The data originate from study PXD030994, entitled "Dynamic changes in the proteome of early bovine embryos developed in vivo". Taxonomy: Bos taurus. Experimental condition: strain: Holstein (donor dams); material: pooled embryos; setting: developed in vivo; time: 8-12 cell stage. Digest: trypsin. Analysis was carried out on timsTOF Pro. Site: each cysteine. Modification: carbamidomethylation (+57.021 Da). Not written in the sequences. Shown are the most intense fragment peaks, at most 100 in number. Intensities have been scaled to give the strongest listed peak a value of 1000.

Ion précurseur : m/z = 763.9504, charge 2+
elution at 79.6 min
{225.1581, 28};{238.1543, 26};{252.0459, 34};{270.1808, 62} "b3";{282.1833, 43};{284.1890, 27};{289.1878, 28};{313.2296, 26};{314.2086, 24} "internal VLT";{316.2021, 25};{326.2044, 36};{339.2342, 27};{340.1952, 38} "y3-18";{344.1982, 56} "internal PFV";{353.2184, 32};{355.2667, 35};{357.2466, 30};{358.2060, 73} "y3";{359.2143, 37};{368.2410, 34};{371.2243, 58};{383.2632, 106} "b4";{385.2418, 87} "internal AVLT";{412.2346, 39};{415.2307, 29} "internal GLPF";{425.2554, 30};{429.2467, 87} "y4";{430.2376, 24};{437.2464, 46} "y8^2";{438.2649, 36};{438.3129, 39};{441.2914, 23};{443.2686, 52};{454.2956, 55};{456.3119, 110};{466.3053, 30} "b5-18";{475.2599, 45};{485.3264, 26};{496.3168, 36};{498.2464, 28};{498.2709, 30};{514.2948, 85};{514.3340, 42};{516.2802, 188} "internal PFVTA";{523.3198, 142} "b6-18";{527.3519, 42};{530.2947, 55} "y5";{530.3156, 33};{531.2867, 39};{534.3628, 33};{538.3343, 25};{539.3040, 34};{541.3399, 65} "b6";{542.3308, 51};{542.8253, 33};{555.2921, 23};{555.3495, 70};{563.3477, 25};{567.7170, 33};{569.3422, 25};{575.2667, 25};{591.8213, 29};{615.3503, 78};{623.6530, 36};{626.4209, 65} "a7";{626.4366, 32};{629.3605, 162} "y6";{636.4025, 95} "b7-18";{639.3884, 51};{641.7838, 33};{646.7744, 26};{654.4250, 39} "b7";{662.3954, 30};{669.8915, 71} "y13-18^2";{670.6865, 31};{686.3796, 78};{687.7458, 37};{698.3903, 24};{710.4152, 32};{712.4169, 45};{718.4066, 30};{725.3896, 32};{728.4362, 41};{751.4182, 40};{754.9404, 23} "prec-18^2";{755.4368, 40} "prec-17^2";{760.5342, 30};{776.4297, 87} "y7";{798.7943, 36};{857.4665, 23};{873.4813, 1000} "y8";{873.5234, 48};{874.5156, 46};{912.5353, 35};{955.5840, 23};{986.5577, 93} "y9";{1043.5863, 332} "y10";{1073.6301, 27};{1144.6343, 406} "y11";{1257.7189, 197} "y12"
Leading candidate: VAVLTGLPFVTAPNK [0.99]
Monoisotopic mass: 1525.8868 Da | Intensity explained: 58% | Bonds covered: 10 of 14 | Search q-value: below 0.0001 | Organism: Bos taurus | Precursor neutral mass: 1525.886 Da | Order taken from the database: V1-V3, P13-K15